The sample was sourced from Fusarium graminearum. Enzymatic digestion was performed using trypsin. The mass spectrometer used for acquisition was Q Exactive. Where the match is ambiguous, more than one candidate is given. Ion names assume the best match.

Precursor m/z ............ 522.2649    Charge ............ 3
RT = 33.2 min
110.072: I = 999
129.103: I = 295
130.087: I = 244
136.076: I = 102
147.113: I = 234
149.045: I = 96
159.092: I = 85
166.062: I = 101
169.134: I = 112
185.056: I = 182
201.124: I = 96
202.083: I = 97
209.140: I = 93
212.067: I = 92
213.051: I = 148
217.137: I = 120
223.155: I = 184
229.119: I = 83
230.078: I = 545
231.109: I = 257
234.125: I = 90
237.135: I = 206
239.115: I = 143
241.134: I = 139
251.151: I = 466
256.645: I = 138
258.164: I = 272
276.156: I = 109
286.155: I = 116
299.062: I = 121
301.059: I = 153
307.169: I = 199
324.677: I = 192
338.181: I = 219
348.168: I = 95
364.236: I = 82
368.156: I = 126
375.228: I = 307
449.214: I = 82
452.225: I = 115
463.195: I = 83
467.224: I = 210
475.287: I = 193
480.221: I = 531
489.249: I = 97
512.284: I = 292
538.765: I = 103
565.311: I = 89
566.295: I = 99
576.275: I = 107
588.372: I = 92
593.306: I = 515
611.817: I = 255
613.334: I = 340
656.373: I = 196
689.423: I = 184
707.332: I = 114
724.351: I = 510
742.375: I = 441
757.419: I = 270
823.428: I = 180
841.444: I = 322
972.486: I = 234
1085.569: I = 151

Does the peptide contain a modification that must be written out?
None.

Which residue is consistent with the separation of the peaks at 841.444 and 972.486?
The separation is 131.042, consistent with methionine (M) at residue mass 131.040.

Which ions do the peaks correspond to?
147.113 [y1]; 276.156 [y2]; 375.228 [y3]; 512.284 [y4]; 256.645 [y4^2]; 613.334 [y5]; 307.169 [y5^2]; 742.375 [y6]; 841.444 [y7]; 972.486 [y8]; 1085.569 [y9]; 611.817 [y10^2]; 230.078 [b2]; 480.221 [b4]; 593.306 [b5]; 724.351 [b6]; 129.103 [y1-H2O]; 130.087 [y1-NH3]; 212.067 [b2-H2O]; 213.051 [b2-NH3]; 463.195 [b4-NH3]; 576.275 [b5-NH3]; 202.083 [a2]; 452.225 [a4]; 565.311 [a5]; 201.124 [VE-CO internal]; 209.140 [HV-CO internal]; 223.155 [LH-CO internal]; 229.119 [VE internal]; 237.135 [HV internal]; 239.115 [TH internal]; 251.151 [LH internal]; 338.181 [THV internal]; 364.236 [LHL internal]; 368.156 [ETH internal]; 467.224 [VETH internal]; 110.072 [imm H]

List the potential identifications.
* DNLHLMVETHVEK [very strong, 99%]

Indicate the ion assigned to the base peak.
m/z 110.072 is labelled imm H, which refers to the immonium ion of histidine.

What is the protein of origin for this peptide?
Uncharacterized protein (MDCFG202_LOCUS142868, A0A8H3K5F5, Gibberella zeae), residues 214 to 226; it is shared, with other genes numbering 1.

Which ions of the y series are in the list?
y1, y2, y3, y4, y5, y6, y7, y8, y9 and y10.

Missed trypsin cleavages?
Count: 0.